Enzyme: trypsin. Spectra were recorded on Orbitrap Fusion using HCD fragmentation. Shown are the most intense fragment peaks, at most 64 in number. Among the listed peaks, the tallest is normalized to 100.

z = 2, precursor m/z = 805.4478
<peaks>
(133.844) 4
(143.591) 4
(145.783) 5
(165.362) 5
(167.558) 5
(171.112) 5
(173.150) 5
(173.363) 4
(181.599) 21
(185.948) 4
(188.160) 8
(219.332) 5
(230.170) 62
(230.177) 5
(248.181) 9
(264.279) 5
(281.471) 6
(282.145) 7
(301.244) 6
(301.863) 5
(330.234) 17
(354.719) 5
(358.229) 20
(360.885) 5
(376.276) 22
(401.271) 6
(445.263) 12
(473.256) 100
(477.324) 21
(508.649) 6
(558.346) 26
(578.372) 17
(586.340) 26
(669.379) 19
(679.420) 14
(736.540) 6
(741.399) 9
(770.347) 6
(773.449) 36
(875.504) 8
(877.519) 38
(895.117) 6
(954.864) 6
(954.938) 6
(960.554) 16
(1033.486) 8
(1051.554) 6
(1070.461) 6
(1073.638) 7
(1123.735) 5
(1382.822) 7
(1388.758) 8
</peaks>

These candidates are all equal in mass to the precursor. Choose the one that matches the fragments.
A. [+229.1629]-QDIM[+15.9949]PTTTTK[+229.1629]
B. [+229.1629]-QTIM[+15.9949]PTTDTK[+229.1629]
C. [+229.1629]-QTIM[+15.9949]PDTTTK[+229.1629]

A fits best. Tally of matched b and y ions: 8 for A, 3 for B and 5 for C.

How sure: near certain, 99%
Peak annotations: [(230.170, "cleaved tag"), (330.234, "a1+"), (358.229, "b1+"), (376.276, "y1+"), (445.263, "a2+"), (473.256, "b2+"), (477.324, "y2+"), (558.346, "a3+"), (578.372, "y3+"), (586.340, "b3+"), (669.379, "b4-CH4SO+"), (679.420, "y4+"), (773.449, "precursor-CH4SO++"), (877.519, "y6+"), (960.554, "y7-CH4SO+"), (1073.638, "y8-CH4SO+")]